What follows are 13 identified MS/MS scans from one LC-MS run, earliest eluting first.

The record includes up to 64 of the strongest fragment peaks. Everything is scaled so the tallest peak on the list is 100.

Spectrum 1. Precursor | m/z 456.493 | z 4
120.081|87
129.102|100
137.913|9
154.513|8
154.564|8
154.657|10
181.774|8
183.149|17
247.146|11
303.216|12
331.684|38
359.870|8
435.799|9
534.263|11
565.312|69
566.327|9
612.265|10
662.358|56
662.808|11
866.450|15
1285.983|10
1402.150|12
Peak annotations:
y1-H2O	129.10
Imm-F	120.08
y4	565.31
y5	662.36
y5^2+	331.68
y7	866.45
y2	303.22
Assignment: KYPDDKPLGFPFDRK
Certainty: probable, 90%

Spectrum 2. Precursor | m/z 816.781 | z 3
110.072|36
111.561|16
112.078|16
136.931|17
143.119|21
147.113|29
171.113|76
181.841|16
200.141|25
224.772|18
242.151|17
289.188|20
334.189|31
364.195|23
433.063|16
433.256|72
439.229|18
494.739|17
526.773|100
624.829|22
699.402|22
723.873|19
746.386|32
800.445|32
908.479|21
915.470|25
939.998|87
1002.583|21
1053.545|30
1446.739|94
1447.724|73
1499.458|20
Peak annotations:
y10^2+	526.77
y14	1446.74
y18^2+	940.00
b2	171.11
int. PVHV	433.26
Imm-H	110.07
y8	800.45
int. PVH	334.19
y1	147.11
y9	915.47
y2-H2O	200.14
y12^2+	624.83
y7	699.40
b10	1002.58
a2	143.12
y3	289.19
y14^2+	723.87
b5-H2O	439.23
b3	242.15
Assignment: VAATNLPVHVPTPVHDTPDVVAAK
Certainty: probable, 90%

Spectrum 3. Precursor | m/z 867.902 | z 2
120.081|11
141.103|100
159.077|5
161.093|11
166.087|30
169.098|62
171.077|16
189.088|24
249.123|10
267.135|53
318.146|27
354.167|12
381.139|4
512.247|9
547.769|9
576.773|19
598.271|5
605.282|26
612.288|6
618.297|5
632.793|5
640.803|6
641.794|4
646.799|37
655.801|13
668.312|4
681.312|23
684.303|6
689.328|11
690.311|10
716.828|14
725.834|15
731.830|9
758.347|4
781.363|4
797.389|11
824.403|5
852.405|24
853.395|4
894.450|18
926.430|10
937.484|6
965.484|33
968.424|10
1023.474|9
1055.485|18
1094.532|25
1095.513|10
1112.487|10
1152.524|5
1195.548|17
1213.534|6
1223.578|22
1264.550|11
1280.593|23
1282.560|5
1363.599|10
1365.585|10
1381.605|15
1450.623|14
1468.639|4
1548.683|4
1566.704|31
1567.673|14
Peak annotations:
a2	141.10
b2	169.10
y2	267.14
b9	965.48
y14	1566.70
y1	166.09
b10	1094.53
int. TS	189.09
b8	852.41
b12	1280.59
b11	1223.58
int. TS-H2O	171.08
b14-H2O^2+	725.83
y3	354.17
b7	689.33
Imm-F	120.08
int. TS-CO	161.09
y2-H2O	249.12
b10^2+	547.77
b12^2+	640.80
b11^2+	612.29
int. GT	159.08
int. PPGTQH	618.30
a8	824.40
y14-H2O	1548.68
Assignment: APPGTQHYIEEGTSTF
Certainty: secure, 99%

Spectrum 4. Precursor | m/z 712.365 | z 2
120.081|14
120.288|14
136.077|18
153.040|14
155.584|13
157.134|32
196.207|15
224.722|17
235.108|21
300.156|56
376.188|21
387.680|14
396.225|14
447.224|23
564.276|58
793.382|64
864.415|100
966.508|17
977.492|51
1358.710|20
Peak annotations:
y7	864.42
y6	793.38
y4	564.28
b3	300.16
y8	977.49
a2	157.13
b4	447.22
int. LDF	376.19
Imm-Y	136.08
Imm-F	120.08
Assignment: ALDFLATQPEYR
Certainty: probable, 90%

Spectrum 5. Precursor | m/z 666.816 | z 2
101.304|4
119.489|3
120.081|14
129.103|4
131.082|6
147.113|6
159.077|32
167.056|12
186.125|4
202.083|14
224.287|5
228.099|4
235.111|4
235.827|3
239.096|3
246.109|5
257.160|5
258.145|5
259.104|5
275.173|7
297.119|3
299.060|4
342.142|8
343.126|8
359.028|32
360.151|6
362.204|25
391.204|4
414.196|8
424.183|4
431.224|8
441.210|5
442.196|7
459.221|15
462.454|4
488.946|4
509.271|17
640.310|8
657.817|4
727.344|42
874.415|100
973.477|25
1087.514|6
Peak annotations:
y7	874.42
y6	727.34
b2	159.08
y3	362.20
y8	973.48
y4	509.27
b5	459.22
int. SN	202.08
Imm-F	120.08
y5	640.31
b4-H2O	342.14
b4-NH3	343.13
a5	431.22
b5-NH3	442.20
y2	275.17
b4	360.15
y1	147.11
a2	131.08
y2-NH3	258.15
y2-H2O	257.16
b5-H2O	441.21
int. GSN	259.10
b3	246.11
y1-H2O	129.10
precursor-H2O^2+	657.82
b3-H2O	228.10
Assignment: TGSNVFSMFSQK
Certainty: secure, 99%

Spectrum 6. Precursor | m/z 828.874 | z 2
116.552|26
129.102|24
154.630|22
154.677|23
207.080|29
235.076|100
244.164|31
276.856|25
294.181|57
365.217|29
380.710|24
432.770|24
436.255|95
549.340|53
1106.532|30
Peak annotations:
b2	235.08
y4	436.26
y2	294.18
y5	549.34
a2	207.08
y3	365.22
y1-H2O	129.10
Assignment: M[Oxidation]SGGSDDDEVVIAAFK
Certainty: probable, 90%

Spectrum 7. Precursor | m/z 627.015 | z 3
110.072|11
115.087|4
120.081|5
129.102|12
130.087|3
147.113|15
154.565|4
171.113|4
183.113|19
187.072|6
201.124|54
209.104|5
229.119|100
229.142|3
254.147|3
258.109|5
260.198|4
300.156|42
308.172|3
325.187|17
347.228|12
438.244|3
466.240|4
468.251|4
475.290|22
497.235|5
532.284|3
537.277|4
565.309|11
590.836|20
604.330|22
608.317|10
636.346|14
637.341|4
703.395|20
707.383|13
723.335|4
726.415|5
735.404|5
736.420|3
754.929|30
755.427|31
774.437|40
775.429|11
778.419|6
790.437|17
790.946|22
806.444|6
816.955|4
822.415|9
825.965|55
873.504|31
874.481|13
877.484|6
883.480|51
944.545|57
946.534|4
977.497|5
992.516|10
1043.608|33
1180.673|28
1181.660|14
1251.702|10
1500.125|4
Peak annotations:
b2	229.12
y10	944.55
y18^2+	825.97
a2	201.12
y19^2+	883.48
b3	300.16
y8	774.44
y11	1043.61
y16^2+ 13C	755.43
y9	873.50
y16^2+	754.93
y12	1180.67
y5	475.29
y6	604.33
y17^2+ 13C	790.95
y12^2+	590.84
y7	703.40
y17^2+	790.44
y1	147.11
y19-H2O^2+	874.48
y3	347.23
y1-H2O	129.10
Imm-H	110.07
y13	1251.70
int. DA	187.07
int. DAA	258.11
int. AH	209.10
b6-H2O	497.24
y15^2+	726.42
y18-H2O^2+	816.96
int. VA	171.11
b10^2+	468.25
y2	260.20
int. AHV	308.17
y1-NH3	130.09
y5-H2O^2+	229.14
Assignment: IDAAGSLAHVAVAVEGASLK
Certainty: secure, 99%

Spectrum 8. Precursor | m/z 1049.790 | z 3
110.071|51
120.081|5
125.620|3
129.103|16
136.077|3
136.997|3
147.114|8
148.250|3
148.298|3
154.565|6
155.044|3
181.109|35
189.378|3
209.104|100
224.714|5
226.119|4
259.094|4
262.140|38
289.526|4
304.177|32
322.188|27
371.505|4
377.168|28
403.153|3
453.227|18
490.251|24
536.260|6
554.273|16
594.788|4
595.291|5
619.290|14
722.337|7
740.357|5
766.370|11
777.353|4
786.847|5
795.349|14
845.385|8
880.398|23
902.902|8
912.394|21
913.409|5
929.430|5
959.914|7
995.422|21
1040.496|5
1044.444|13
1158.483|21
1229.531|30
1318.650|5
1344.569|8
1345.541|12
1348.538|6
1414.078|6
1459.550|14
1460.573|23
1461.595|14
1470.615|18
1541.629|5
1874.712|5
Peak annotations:
b2	209.10
Imm-H	110.07
y2	262.14
a2	181.11
b3-H2O	304.18
y10	1229.53
y3	377.17
b3	322.19
y4	490.25
y7	880.40
y9	1158.48
b8	912.39
y8	995.42
b4	453.23
y1-H2O	129.10
b5	554.27
b14^2+	795.35
y5	619.29
y25-NH3^2+	1461.60
y6	766.37
y11	1344.57
y1	147.11
b17^2+	959.91
b6-H2O	722.34
b5-H2O	536.26
b14-NH3^2+	786.85
Imm-F	120.08
b6	740.36
y13-NH3	1541.63
b9	1040.50
int. EE	259.09
Imm-Y	136.08
Assignment: HALMTWGDKFSGEEVDDAYDNFEIDDK
Certainty: secure, 99%

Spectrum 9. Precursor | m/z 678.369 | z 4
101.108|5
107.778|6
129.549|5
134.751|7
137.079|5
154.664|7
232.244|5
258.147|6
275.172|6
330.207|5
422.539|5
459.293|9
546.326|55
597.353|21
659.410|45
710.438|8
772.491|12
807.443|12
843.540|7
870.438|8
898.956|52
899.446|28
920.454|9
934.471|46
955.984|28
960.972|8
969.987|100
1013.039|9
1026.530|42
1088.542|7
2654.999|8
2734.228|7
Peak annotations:
b18^2+	969.99
y5	546.33
b16^2+	898.96
b17^2+	934.47
y6	659.41
b19^2+	1026.53
b5	597.35
y15^2+	807.44
y7	772.49
y4	459.29
b15^2+	870.44
b6	710.44
b18-H2O^2+	960.97
y8	843.54
y2-NH3	258.15
y2	275.17
Imm-K	101.11
y6^2+	330.21
Assignment: RPMLVLGSDQLEREDGAAILSLAQK
Certainty: probable, 90%

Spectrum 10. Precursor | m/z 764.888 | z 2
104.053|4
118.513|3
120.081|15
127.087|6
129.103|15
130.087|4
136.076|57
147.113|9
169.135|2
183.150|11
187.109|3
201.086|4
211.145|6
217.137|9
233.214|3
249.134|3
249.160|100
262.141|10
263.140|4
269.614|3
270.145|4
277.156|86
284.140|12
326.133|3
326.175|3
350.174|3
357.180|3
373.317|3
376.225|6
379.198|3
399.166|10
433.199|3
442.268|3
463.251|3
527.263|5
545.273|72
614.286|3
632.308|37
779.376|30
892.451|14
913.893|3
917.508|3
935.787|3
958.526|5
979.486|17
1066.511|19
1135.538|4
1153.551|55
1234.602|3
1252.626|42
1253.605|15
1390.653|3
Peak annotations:
a2	249.16
b2	277.16
y4	545.27
Imm-Y	136.08
y10	1153.55
y11	1252.63
y5	632.31
y6	779.38
y8	979.49
Imm-F	120.08
y1-H2O	129.10
y7	892.45
int. PW	284.14
y2	262.14
int. PWD	399.17
y1	147.11
b3	376.23
y4-H2O	527.26
int. YV	263.14
y1-NH3	130.09
y10-H2O	1135.54
y11-H2O	1234.60
b4	463.25
int. VS	187.11
int. YVS	350.17
Assignment: LYVSSSLFSPWDK
Certainty: secure, 99%

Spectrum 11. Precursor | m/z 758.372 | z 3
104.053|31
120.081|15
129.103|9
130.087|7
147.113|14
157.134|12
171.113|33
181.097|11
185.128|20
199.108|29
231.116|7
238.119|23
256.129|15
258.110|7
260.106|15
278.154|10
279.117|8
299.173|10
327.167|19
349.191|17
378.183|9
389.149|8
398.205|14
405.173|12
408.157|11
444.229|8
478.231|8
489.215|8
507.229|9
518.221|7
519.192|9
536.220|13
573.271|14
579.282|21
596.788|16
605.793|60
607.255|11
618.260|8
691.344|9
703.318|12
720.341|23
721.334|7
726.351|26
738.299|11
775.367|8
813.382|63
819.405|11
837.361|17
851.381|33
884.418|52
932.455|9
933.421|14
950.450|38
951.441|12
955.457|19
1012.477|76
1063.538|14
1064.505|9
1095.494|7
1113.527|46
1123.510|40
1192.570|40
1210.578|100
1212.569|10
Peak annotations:
y12	1210.58
y10	1012.48
y7	813.38
y12^2+	605.79
y8	884.42
y11	1113.53
y12-H2O	1192.57
b8	950.45
int. PT-CO	171.11
b7	851.38
Imm-M	104.05
int. PT	199.11
y6	726.35
int. PTG-H2O	238.12
b6	720.34
y5	579.28
b2	185.13
int. PTGA	327.17
y9	955.46
y3	349.19
y12-H2O^2+	596.79
int. MQ	260.11
int. PTG	256.13
Imm-F	120.08
b9	1063.54
b8-NH3	933.42
int. PTGAA	398.21
y1	147.11
b5	573.27
int. MQEF	536.22
a2	157.13
b6-NH3	703.32
int. PT-H2O	181.10
int. EFM	408.16
y2	278.15
int. FMV	378.18
y1-H2O	129.10
int. EFMV	507.23
b4	444.23
int. MQE	389.15
y4	478.23
int. FM	279.12
int. QE	258.11
int. MV	231.12
y1-NH3	130.09
Assignment: LAMQEFMVLPTGAASFTEAMK
Certainty: secure, 99%

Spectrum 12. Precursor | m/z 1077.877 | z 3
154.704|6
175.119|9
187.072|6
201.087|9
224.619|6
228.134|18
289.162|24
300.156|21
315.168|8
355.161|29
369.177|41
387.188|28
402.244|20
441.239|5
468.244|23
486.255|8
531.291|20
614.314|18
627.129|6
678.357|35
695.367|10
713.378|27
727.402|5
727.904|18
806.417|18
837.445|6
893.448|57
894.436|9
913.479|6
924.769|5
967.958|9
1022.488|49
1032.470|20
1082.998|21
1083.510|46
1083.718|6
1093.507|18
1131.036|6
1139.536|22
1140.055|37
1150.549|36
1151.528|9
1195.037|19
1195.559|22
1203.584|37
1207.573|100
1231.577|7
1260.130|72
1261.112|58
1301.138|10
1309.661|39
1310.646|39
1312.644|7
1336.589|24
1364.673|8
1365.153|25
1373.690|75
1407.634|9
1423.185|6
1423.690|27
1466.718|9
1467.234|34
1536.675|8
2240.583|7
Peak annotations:
y11	1207.57
y24^2+	1373.69
y22^2+	1260.13
y7	893.45
y8	1022.49
b4-H2O	369.18
y23^2+	1309.66
y21^2+	1203.58
y10	1150.55
y5	678.36
b4	387.19
b7	713.38
y24-NH3^2+	1365.15
y2	289.16
y12	1336.59
b5-H2O	468.24
y20^2+	1139.54
b3	300.16
y19^2+	1083.00
y18^2+	1032.47
y4	531.29
y3	402.24
b6	614.31
int. VQ	228.13
y9	1093.51
y6	806.42
b7-H2O	695.37
y23-NH3^2+	1301.14
y13	1407.63
int. EA	201.09
y26^2+	1466.72
y1	175.12
y17^2+	967.96
y24-H2O^2+	1364.67
int. SVQ	315.17
y14	1536.68
b5	486.26
y20-NH3^2+	1131.04
b2	187.07
b13^2+	727.40
Assignment: ADLSVQVIQLTERLEEAEGGAESQFEINR
Certainty: secure, 99%

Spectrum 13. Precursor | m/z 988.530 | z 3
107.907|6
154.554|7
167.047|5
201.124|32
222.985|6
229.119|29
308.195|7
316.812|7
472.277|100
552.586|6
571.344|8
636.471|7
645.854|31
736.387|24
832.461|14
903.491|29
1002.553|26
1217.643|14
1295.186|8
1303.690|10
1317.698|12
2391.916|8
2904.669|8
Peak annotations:
y4	472.28
a2	201.12
y8	903.49
b2	229.12
y9	1002.55
b7	736.39
y7	832.46
y11	1217.64
y26^2+	1303.69
y26-NH3^2+	1295.19
y5	571.34
int. PPI	308.20
Assignment: DLEPPIAGAIADTIGNVVNTVAFNVPLDK
Certainty: probable, 90%

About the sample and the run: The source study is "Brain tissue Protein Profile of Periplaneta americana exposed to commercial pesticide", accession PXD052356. Species: Periplaneta americana. Proteome of brain tissue from American cockroaches killed by exposure to a commercial pesticide (Laxman Rekha) was profiled to identify proteins expressed under pesticide stress. A single pooled brain lysate from treated insects was analysed. Experimental condition: material: brain tissue; treatment: commercial pesticide (Laxman Rekha). The protease used was trypsin. MS/MS on Q Exactive, fragmentation by HCD.